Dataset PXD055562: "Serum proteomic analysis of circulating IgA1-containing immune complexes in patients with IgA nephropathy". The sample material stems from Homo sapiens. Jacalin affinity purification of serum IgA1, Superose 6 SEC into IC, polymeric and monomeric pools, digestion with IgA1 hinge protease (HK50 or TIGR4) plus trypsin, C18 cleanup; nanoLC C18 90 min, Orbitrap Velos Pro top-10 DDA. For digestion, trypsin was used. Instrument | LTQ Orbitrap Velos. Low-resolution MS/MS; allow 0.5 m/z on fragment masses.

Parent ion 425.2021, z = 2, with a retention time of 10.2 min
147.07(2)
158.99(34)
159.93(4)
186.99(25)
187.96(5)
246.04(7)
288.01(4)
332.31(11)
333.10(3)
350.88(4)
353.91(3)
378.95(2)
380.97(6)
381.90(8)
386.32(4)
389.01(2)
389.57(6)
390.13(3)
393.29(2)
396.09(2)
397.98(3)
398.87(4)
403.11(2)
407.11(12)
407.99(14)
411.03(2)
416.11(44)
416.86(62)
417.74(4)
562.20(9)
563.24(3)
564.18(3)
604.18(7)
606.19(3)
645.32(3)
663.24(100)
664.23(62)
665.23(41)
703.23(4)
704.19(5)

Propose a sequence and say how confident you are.
VSSEGNEK - very likely, 85%; alternatively something else - long shot, 15%

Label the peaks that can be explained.
y6 = 663.24; precursor-H2O^2 = 416.11; a2 = 158.99; b2 = 186.99; y6^2 = 332.31; a3 = 246.04; b7 = 703.23; y3 = 390.13; y6-H2O = 645.32; y1 = 147.07; b4 = 403.11

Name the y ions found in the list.
y1, y3 and y6.

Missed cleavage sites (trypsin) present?
Missed cleavages: none.

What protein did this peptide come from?
DNA polymerase zeta catalytic subunit (REV3L, O60673), residues 719 to 726.